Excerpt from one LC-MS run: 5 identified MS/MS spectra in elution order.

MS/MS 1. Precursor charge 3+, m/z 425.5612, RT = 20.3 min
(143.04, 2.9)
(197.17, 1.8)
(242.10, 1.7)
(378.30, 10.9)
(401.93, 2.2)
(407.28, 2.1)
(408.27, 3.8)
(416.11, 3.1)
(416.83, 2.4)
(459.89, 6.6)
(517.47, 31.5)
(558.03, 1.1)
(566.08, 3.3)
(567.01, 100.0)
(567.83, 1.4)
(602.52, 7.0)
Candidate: AAVDSGDSVVARK
Probability correct: 90%
Marked peaks:
(143.04, 2.9) [b2]
(197.17, 1.8) [?]
(242.10, 1.7) [b3]
(378.30, 10.9) [y11(3+)]
(401.93, 2.2) [?]
(407.28, 2.1) [y8-H2O(2+)]
(408.27, 3.8) [?]
(416.11, 3.1) [?]
(416.83, 2.4) [?]
(459.89, 6.6) [y9(2+)]
(517.47, 31.5) [y10(2+)]
(558.03, 1.1) [?]
(566.08, 3.3) [?]
(567.01, 100.0) [y11(2+)]
(567.83, 1.4) [?]
(602.52, 7.0) [y12(2+)]

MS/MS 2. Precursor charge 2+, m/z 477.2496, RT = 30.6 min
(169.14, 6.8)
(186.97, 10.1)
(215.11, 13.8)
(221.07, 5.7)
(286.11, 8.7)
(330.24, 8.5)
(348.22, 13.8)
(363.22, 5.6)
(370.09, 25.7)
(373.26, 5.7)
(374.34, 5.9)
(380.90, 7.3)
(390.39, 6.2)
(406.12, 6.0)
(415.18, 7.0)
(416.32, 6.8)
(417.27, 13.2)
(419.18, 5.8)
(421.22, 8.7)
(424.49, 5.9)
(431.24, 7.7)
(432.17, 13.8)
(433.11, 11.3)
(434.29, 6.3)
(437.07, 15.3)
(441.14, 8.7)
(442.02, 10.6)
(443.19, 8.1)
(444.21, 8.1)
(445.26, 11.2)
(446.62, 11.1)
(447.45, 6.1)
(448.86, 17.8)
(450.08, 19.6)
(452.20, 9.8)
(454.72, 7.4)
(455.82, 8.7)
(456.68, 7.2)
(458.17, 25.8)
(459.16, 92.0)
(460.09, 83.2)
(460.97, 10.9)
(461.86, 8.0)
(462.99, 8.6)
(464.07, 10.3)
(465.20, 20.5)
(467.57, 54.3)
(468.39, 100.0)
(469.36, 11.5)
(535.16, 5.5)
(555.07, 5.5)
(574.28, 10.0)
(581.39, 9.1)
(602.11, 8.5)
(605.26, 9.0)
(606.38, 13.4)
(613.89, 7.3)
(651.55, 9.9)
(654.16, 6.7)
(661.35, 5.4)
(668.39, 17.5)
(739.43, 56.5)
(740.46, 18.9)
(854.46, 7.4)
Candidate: VDASLSYAK
Probability correct: 99%
Marked peaks:
(169.14, 6.8) [?]
(186.97, 10.1) [?]
(215.11, 13.8) [b2]
(221.07, 5.7) [?]
(286.11, 8.7) [b3]
(330.24, 8.5) [?]
(348.22, 13.8) [?]
(363.22, 5.6) [y3-H2O]
(370.09, 25.7) [?]
(373.26, 5.7) [b4]
(374.34, 5.9) [?]
(380.90, 7.3) [?]
(390.39, 6.2) [?]
(406.12, 6.0) [?]
(415.18, 7.0) [?]
(416.32, 6.8) [?]
(417.27, 13.2) [?]
(419.18, 5.8) [?]
(421.22, 8.7) [?]
(424.49, 5.9) [?]
(431.24, 7.7) [?]
(432.17, 13.8) [?]
(433.11, 11.3) [?]
(434.29, 6.3) [?]
(437.07, 15.3) [?]
(441.14, 8.7) [?]
(442.02, 10.6) [?]
(443.19, 8.1) [?]
(444.21, 8.1) [?]
(445.26, 11.2) [?]
(446.62, 11.1) [?]
(447.45, 6.1) [?]
(448.86, 17.8) [?]
(450.08, 19.6) [?]
(452.20, 9.8) [?]
(454.72, 7.4) [?]
(455.82, 8.7) [?]
(456.68, 7.2) [?]
(458.17, 25.8) [?]
(459.16, 92.0) [?]
(460.09, 83.2) [?]
(460.97, 10.9) [?]
(461.86, 8.0) [?]
(462.99, 8.6) [?]
(464.07, 10.3) [?]
(465.20, 20.5) [?]
(467.57, 54.3) [?]
(468.39, 100.0) [?]
(469.36, 11.5) [?]
(535.16, 5.5) [?]
(555.07, 5.5) [?]
(574.28, 10.0) [?]
(581.39, 9.1) [y5]
(602.11, 8.5) [?]
(605.26, 9.0) [?]
(606.38, 13.4) [?]
(613.89, 7.3) [?]
(651.55, 9.9) [?]
(654.16, 6.7) [?]
(661.35, 5.4) [?]
(668.39, 17.5) [y6]
(739.43, 56.5) [y7]
(740.46, 18.9) [y7 M+1]
(854.46, 7.4) [y8]

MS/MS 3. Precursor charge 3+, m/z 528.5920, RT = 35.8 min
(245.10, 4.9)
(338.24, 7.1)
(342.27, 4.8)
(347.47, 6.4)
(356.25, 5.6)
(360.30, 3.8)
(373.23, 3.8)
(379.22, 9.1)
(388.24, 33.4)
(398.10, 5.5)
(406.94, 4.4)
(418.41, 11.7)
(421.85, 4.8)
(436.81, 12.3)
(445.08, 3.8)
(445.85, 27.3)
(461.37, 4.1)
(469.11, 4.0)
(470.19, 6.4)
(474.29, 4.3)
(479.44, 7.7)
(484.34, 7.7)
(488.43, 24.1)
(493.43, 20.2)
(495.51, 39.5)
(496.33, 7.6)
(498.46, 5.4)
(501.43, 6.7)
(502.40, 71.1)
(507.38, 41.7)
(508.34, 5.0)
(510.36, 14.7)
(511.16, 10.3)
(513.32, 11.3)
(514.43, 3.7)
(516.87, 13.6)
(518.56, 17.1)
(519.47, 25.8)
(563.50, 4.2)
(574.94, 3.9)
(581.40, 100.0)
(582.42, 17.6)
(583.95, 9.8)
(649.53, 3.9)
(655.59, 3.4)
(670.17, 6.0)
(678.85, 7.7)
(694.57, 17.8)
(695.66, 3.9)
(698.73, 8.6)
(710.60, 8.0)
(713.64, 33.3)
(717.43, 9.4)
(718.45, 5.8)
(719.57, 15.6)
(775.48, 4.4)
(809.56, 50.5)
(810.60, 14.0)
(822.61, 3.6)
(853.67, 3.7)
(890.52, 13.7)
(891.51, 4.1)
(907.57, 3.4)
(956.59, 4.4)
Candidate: GTKEDPM[Oxidation]DIYTAVK
Probability correct: 99%
Marked peaks:
(245.10, 4.9) [?]
(338.24, 7.1) [?]
(342.27, 4.8) [?]
(347.47, 6.4) [?]
(356.25, 5.6) [?]
(360.30, 3.8) [?]
(373.23, 3.8) [?]
(379.22, 9.1) [b7-H2O(2+)]
(388.24, 33.4) [b7(2+)]
(398.10, 5.5) [?]
(406.94, 4.4) [?]
(418.41, 11.7) [y4]
(421.85, 4.8) [?]
(436.81, 12.3) [b8-H2O(2+)]
(445.08, 3.8) [?]
(445.85, 27.3) [b8(2+)]
(461.37, 4.1) [?]
(469.11, 4.0) [?]
(470.19, 6.4) [?]
(474.29, 4.3) [?]
(479.44, 7.7) [?]
(484.34, 7.7) [?]
(488.43, 24.1) [?]
(493.43, 20.2) [b9-H2O(2+)]
(495.51, 39.5) [?]
(496.33, 7.6) [?]
(498.46, 5.4) [?]
(501.43, 6.7) [?]
(502.40, 71.1) [b9(2+)]
(507.38, 41.7) [?]
(508.34, 5.0) [?]
(510.36, 14.7) [?]
(511.16, 10.3) [?]
(513.32, 11.3) [b5-H2O]
(514.43, 3.7) [?]
(516.87, 13.6) [?]
(518.56, 17.1) [y9-H2O(2+)]
(519.47, 25.8) [?]
(563.50, 4.2) [y5-H2O]
(574.94, 3.9) [?]
(581.40, 100.0) [y5]
(582.42, 17.6) [y5 M+1]
(583.95, 9.8) [b10(2+)]
(649.53, 3.9) [y11(2+)]
(655.59, 3.4) [?]
(670.17, 6.0) [?]
(678.85, 7.7) [?]
(694.57, 17.8) [y6]
(695.66, 3.9) [y6 M+1]
(698.73, 8.6) [?]
(710.60, 8.0) [?]
(713.64, 33.3) [y12(2+)]
(717.43, 9.4) [?]
(718.45, 5.8) [?]
(719.57, 15.6) [b13(2+)]
(775.48, 4.4) [b7]
(809.56, 50.5) [y7]
(810.60, 14.0) [y7 M+1]
(822.61, 3.6) [?]
(853.67, 3.7) [?]
(890.52, 13.7) [b8]
(891.51, 4.1) [b8 M+1]
(907.57, 3.4) [?]
(956.59, 4.4) [y8]

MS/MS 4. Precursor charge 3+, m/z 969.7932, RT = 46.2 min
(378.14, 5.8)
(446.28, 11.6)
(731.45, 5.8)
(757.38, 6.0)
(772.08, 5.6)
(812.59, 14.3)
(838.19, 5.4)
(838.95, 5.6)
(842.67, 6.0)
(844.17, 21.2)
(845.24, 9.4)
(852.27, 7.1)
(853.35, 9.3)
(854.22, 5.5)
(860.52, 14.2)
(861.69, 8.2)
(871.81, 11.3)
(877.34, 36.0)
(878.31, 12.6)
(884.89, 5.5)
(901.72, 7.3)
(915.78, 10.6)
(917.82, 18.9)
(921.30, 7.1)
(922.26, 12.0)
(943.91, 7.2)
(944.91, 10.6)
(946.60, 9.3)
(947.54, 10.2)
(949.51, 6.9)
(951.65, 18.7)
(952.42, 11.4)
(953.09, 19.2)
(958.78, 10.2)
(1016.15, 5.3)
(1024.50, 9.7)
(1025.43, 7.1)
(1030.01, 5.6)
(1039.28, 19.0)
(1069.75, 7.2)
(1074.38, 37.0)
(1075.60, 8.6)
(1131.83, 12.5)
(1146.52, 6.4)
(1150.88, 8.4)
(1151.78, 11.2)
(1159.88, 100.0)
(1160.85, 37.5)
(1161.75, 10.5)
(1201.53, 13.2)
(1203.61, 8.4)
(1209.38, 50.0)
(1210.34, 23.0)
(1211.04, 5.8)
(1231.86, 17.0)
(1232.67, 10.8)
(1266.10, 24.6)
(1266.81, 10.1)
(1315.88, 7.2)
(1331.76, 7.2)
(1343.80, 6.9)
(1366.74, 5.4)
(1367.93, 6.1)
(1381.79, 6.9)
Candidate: YDVLVGNAHVTDKEYEVDENGNPTTK
Probability correct: 90%
Marked peaks:
(378.14, 5.8) [b3]
(446.28, 11.6) [y4]
(731.45, 5.8) [y7]
(757.38, 6.0) [?]
(772.08, 5.6) [?]
(812.59, 14.3) [y14(2+)]
(838.19, 5.4) [?]
(838.95, 5.6) [?]
(842.67, 6.0) [?]
(844.17, 21.2) [b15-H2O(2+) or y23(3+)]
(845.24, 9.4) [?]
(852.27, 7.1) [?]
(853.35, 9.3) [b15(2+)]
(854.22, 5.5) [?]
(860.52, 14.2) [y8]
(861.69, 8.2) [y8 M+1]
(871.81, 11.3) [?]
(877.34, 36.0) [y24(3+)]
(878.31, 12.6) [?]
(884.89, 5.5) [?]
(901.72, 7.3) [?]
(915.78, 10.6) [?]
(917.82, 18.9) [b16(2+)]
(921.30, 7.1) [?]
(922.26, 12.0) [?]
(943.91, 7.2) [?]
(944.91, 10.6) [?]
(946.60, 9.3) [?]
(947.54, 10.2) [?]
(949.51, 6.9) [?]
(951.65, 18.7) [?]
(952.42, 11.4) [?]
(953.09, 19.2) [?]
(958.78, 10.2) [?]
(1016.15, 5.3) [?]
(1024.50, 9.7) [b18(2+)]
(1025.43, 7.1) [?]
(1030.01, 5.6) [?]
(1039.28, 19.0) [?]
(1069.75, 7.2) [?]
(1074.38, 37.0) [y10 or y19(2+)]
(1075.60, 8.6) [?]
(1131.83, 12.5) [?]
(1146.52, 6.4) [?]
(1150.88, 8.4) [?]
(1151.78, 11.2) [?]
(1159.88, 100.0) [y21(2+)]
(1160.85, 37.5) [?]
(1161.75, 10.5) [?]
(1201.53, 13.2) [?]
(1203.61, 8.4) [y11]
(1209.38, 50.0) [y22(2+)]
(1210.34, 23.0) [?]
(1211.04, 5.8) [?]
(1231.86, 17.0) [b22(2+)]
(1232.67, 10.8) [?]
(1266.10, 24.6) [y23(2+)]
(1266.81, 10.1) [?]
(1315.88, 7.2) [?]
(1331.76, 7.2) [?]
(1343.80, 6.9) [?]
(1366.74, 5.4) [y12]
(1367.93, 6.1) [?]
(1381.79, 6.9) [?]

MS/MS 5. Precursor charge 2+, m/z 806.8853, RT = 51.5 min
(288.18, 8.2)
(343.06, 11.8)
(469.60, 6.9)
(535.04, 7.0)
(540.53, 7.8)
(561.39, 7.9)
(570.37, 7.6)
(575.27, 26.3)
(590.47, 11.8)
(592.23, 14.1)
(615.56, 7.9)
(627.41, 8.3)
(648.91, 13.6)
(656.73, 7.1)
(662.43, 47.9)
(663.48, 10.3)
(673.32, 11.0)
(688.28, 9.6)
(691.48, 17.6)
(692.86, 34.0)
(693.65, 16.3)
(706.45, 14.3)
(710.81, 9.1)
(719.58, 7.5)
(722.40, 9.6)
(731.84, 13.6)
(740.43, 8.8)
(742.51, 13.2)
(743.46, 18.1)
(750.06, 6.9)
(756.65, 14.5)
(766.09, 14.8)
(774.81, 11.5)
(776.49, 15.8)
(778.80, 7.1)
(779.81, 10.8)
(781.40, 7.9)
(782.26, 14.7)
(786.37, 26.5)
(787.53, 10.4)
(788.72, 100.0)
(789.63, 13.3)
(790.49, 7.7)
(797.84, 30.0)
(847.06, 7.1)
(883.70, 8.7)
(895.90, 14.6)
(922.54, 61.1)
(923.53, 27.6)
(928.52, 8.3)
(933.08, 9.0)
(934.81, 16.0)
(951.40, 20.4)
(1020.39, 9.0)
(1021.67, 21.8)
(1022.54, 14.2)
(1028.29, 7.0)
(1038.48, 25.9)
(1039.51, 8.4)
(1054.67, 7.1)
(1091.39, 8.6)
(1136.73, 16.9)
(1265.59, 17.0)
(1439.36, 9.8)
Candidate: GGSM[Oxidation]QDVIFSGTELR
Probability correct: 99%
Marked peaks:
(288.18, 8.2) [y2]
(343.06, 11.8) [?]
(469.60, 6.9) [?]
(535.04, 7.0) [?]
(540.53, 7.8) [?]
(561.39, 7.9) [?]
(570.37, 7.6) [?]
(575.27, 26.3) [y5 or b6-NH3]
(590.47, 11.8) [?]
(592.23, 14.1) [b6]
(615.56, 7.9) [?]
(627.41, 8.3) [?]
(648.91, 13.6) [?]
(656.73, 7.1) [?]
(662.43, 47.9) [y6]
(663.48, 10.3) [y6 M+1]
(673.32, 11.0) [b7-H2O]
(688.28, 9.6) [?]
(691.48, 17.6) [b7]
(692.86, 34.0) [?]
(693.65, 16.3) [?]
(706.45, 14.3) [y12(2+)]
(710.81, 9.1) [?]
(719.58, 7.5) [?]
(722.40, 9.6) [?]
(731.84, 13.6) [?]
(740.43, 8.8) [?]
(742.51, 13.2) [?]
(743.46, 18.1) [?]
(750.06, 6.9) [y13(2+)]
(756.65, 14.5) [?]
(766.09, 14.8) [?]
(774.81, 11.5) [?]
(776.49, 15.8) [?]
(778.80, 7.1) [y14(2+)]
(779.81, 10.8) [?]
(781.40, 7.9) [?]
(782.26, 14.7) [?]
(786.37, 26.5) [b8-H2O]
(787.53, 10.4) [b8-H2O M+1]
(788.72, 100.0) [?]
(789.63, 13.3) [?]
(790.49, 7.7) [?]
(797.84, 30.0) [prec-H2O(2+)]
(847.06, 7.1) [?]
(883.70, 8.7) [?]
(895.90, 14.6) [?]
(922.54, 61.1) [y8]
(923.53, 27.6) [y8 M+1]
(928.52, 8.3) [?]
(933.08, 9.0) [?]
(934.81, 16.0) [?]
(951.40, 20.4) [b9]
(1020.39, 9.0) [b10-H2O]
(1021.67, 21.8) [y9]
(1022.54, 14.2) [y9 M+1]
(1028.29, 7.0) [?]
(1038.48, 25.9) [b10]
(1039.51, 8.4) [b10 M+1]
(1054.67, 7.1) [?]
(1091.39, 8.6) [?]
(1136.73, 16.9) [y10]
(1265.59, 17.0) [?]
(1439.36, 9.8) [?]

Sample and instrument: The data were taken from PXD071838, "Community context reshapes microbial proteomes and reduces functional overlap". Seven gut bacterial species were grown in YCFA medium with wheat straw fiber or fructose as single cultures, pairwise cultures and four-member consortia to test how community partners reshape each species' proteome. Cell pellets and culture supernatants were profiled by GeLC-MS/MS or fractionated shotgun proteomics. Protease for the digest: trypsin. The technique used to fragment the peptides was CID. Expect fragment mass errors of up to 0.5 m/z.